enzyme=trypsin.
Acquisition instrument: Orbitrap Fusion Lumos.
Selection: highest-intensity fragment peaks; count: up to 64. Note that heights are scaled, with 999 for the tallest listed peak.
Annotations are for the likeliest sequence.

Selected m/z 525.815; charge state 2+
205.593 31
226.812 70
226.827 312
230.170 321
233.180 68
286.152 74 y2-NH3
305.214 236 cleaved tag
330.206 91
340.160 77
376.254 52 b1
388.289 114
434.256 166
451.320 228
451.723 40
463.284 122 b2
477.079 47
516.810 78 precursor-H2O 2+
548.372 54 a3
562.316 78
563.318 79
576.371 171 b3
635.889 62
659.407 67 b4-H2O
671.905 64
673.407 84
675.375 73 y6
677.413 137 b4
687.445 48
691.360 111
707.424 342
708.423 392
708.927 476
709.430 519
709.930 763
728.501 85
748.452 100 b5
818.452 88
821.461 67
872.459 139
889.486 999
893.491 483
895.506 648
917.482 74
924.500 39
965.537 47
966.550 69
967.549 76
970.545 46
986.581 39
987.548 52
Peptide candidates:
* [+304.2071]-ASITAQR | 90%
Modified residues: a TMTpro tag on the N-terminus | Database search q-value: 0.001 | Measured neutral mass: 1049.615 Da